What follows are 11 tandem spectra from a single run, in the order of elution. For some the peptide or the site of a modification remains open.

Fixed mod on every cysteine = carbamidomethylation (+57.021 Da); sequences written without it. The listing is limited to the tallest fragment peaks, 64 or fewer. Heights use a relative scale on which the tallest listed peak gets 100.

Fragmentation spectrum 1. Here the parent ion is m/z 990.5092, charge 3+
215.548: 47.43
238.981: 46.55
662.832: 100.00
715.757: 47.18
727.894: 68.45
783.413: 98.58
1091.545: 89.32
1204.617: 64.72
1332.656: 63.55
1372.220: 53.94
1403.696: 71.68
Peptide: LQEHLRPYATDLQAQINAQTQDMKR as its M+1 isotope
Conf.: about even, 60%
Competing matches: none in contention
Fragment annotation:
y(9)+	1091.55
y(10)+	1204.62
y(11)+	1332.66
y(12)+	1403.70
b(11)++	662.83
b(13)++	783.41

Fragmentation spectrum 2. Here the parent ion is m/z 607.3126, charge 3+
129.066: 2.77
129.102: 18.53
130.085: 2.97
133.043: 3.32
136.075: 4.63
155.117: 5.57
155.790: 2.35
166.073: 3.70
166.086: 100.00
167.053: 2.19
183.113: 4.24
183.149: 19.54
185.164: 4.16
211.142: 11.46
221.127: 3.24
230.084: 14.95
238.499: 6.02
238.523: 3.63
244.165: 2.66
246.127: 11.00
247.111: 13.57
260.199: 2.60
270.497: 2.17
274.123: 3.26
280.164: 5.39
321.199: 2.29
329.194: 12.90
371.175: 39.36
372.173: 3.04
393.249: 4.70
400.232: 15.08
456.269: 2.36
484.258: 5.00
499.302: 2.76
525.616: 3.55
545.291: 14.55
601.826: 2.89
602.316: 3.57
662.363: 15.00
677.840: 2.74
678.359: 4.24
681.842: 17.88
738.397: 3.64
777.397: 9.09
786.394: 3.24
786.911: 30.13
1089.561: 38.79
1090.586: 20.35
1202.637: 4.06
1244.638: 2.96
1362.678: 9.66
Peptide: VM[+15.9949]PICLPSKDYVAPGR as its M+1 isotope
Conf.: almost certain, 99%
Competing matches: none in contention
Mods: oxidation on M2
Bond coverage: 10 of 15
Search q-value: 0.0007
Fragment annotation:
y(3)+	329.19
y(4)+	400.23
y(5)+	499.30
y(6)+	662.36
y(7)+	777.40
y(10)+	1089.56
y(10)++	545.29
y(11)+	1202.64
y(11)++	601.83
y(12)+	1362.68
y(12)++	681.84
y(13)++	738.40
y(14)++	786.91
b(2)+	247.11
b(2)-CH4SO+	183.11
b(3)-CH4SO+	280.16
b(4)-CH4SO+	393.25
internal-PIC	371.18
internal-PICL	484.26
C(cam) immonium	133.04
Y immonium	136.08

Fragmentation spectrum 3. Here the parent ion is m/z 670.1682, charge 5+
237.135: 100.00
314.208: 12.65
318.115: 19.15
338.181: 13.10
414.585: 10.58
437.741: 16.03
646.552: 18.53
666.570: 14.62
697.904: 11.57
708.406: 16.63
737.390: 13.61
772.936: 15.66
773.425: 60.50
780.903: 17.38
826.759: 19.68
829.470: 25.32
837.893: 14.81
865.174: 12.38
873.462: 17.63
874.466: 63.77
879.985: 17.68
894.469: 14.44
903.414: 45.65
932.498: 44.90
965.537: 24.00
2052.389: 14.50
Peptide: VHTIVISVQHNEDITLEAMREALKEQVIK as its M+3 isotope
Conf.: highly likely, 85%
Competing matches: none in contention
Mods: none
Bond coverage: 5 of 28
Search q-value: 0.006
Fragment annotation:
y(12)++	708.41
y(14)++	829.47
y(23)+++	894.47
b(2)+	237.14
b(3)+	338.18
internal-TIV	314.21

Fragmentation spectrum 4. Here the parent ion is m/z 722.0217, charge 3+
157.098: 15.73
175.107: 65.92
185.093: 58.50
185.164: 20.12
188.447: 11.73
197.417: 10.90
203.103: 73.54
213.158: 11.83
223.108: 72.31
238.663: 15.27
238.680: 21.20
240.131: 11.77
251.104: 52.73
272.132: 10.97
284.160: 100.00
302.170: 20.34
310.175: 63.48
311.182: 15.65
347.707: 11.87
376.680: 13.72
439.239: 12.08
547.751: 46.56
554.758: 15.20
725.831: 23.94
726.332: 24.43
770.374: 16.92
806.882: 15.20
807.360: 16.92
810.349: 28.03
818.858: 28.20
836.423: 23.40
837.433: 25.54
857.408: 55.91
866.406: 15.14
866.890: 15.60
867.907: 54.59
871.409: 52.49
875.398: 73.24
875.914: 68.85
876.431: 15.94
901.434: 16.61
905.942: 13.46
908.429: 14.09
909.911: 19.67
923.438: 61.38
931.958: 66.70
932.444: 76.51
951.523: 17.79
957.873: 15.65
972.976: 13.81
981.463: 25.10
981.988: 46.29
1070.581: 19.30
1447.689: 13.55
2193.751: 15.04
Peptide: TTVLLADINDFGTVNEIYK, carrying a calcium ion in place of two protons (+37.947 Da) at an undetermined site
Conf.: about even, 40%
Competing matches: none in contention
Fragment annotation:
y(2)+	310.18
y(12)++	725.83
y(14)++	818.86
y(15)++	875.40
y(16)++	931.96
y(17)++	981.46
b(2)+	203.10
b(3)+	302.17
y(14)-NH3++	810.35
y(15)-H2O++	866.41
y(15)-NH3++	866.89
y(16)-NH3++	923.44
y(17)-NH3++	972.98
b(2)-H2O+	185.09
b(3)-H2O+	284.16
a(2)+	175.11
internal-VL-CO	185.16
internal-VL	213.16
y(12)++ M+1	726.33

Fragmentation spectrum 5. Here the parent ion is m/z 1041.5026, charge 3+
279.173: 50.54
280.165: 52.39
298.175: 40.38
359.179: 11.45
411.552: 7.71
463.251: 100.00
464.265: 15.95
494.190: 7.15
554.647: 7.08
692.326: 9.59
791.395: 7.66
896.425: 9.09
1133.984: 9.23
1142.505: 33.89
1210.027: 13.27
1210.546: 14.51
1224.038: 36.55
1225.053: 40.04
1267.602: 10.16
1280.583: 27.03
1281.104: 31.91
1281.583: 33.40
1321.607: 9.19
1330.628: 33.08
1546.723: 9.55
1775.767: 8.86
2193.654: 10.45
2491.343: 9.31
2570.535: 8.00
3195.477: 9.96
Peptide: VVCWFVHNNGEGFIDGVHTDYIVPSLF as its M+1 isotope
Conf.: highly likely, 90%
Competing matches: none in contention
Mods: only the fixed ones
Bond coverage: 8 of 26
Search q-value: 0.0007
Fragment annotation:
y(2)+	279.17
y(4)+	463.25
b(3)+	359.18
b(5)+	692.33
b(6)+	791.40
b(20)++	1142.51
b(21)++	1224.04
b(22)++	1280.58
b(20)-NH3++	1133.98
b(23)-NH3++	1321.61
internal-PSL-H2O	280.17
internal-PSL	298.18

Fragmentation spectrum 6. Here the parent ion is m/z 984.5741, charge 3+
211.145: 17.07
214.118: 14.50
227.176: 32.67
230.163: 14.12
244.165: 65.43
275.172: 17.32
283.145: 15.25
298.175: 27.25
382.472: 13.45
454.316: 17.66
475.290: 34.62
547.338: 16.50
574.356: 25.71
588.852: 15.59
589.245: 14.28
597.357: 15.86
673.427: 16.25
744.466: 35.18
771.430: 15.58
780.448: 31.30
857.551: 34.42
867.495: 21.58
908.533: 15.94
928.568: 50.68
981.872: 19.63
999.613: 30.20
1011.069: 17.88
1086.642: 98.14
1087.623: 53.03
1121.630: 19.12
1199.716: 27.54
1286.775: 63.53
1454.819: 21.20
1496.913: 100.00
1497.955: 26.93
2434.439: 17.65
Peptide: LALRNPDKNVVFSPLSISAALAVVSLGAK as its M+1 isotope
Conf.: almost certain, 99%
Competing matches: none in contention
Mods: none
Bond coverage: 14 of 28
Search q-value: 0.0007
Fragment annotation:
y(3)+	275.17
y(5)+	475.29
y(6)+	574.36
y(7)+	673.43
y(8)+	744.47
y(9)+	857.55
y(11)+	999.61
y(12)+	1086.64
y(14)+	1286.78
y(16)+	1496.91
b(4)+	454.32
b(7)+	780.45
b(8)+	908.53
b(10)+	1121.63
b(13)+	1454.82
b(16)-H2O++	867.50
internal-PL	211.15
internal-NV	214.12
internal-SPL	298.18

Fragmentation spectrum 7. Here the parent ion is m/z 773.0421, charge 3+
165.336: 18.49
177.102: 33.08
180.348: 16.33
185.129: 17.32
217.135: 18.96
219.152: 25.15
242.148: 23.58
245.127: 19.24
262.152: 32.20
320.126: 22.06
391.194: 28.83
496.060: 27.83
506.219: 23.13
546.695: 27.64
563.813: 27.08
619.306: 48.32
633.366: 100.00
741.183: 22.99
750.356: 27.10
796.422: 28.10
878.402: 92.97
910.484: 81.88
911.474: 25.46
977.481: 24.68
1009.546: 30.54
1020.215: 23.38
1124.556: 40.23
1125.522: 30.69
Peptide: YSLFCLGFGFDVNYPFLEK as its M+1 isotope
Conf.: highly likely, 90%
Competing matches: none in contention
Mods: only the fixed ones
Bond coverage: 5 of 18
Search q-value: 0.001
Fragment annotation:
y(5)+	633.37
y(6)+	796.42
y(7)+	910.48
y(8)+	1009.55
y(9)+	1124.56
internal-GFD	320.13

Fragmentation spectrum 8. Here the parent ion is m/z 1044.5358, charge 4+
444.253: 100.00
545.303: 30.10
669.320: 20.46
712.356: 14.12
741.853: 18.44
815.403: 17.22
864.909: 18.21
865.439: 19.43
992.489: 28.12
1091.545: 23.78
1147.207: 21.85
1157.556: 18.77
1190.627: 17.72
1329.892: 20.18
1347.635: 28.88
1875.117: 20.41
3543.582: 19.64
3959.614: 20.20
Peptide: QPRPQEAAEFQAEFVPIAQLAAESDFIVVSCSLTPATR as its M+1 isotope
Conf.: about even, 60%
Competing matches: none in contention
Fragment annotation:
y(4)+	444.25
y(5)+	545.30
y(9)+	992.49
y(10)+	1091.55
y(11)+	1190.63
b(13)++	741.85
b(15)++	864.91

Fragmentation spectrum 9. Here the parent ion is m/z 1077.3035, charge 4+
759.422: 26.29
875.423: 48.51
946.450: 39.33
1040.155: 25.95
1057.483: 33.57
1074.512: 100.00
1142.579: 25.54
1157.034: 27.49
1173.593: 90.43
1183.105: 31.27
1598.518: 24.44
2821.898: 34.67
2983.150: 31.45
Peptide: ILKDLSTQDQFNIIVFSGEANQWEQLLVQATEENLNR as its M+2 isotope
Conf.: about even, 50%
Competing matches: none in contention
Fragment annotation:
y(7)+	875.42
y(8)+	946.45
y(9)+	1074.51
y(10)+	1173.59
y(9)-NH3+	1057.48

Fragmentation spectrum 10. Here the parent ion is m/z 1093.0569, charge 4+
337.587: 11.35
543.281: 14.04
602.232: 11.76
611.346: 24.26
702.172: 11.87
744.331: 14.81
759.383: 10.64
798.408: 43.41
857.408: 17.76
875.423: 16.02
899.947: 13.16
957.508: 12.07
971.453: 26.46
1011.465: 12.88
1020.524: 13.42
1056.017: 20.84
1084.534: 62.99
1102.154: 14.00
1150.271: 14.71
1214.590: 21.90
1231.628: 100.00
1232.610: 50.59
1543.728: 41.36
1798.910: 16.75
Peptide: NYHTDIINLFPATLIDVSMVAQNPGVWMLSCQNLNHLK as its M+2 isotope
Conf.: about even, 40%
Competing matches: NYHTDIINLFPATLIDVSMVAQN[+0.9840]PGVWMLSCQNLNHLK as its M+1 isotope (less likely, 15%)
Fragment annotation for the first candidate:
y(12)+	1543.73
b(6)+	744.33
b(7)+	857.41
b(8)+	971.45
b(9)+	1084.53
b(10)+	1231.63
y(17)-NH3++	1011.47
b(10)-NH3+	1214.59
b(14)-H2O++	798.41

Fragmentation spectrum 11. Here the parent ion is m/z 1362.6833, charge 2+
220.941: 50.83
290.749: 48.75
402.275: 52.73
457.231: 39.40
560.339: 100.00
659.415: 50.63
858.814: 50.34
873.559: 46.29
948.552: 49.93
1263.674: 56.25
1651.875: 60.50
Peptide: AGWSLEDVDVFEINEAFAAVSAAIAK as its M+1 isotope
Conf.: about even, 60%
Competing matches: none in contention
Fragment annotation:
y(4)+	402.28
y(6)+	560.34
y(7)+	659.42
y(10)+	948.55
y(16)+	1651.88
internal-LEDV	457.23

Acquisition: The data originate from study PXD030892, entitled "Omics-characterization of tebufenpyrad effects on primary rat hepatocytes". The biological source of the sample is Rattus norvegicus. Protease: trypsin. Tandem mass spectra were obtained on Q Exactive.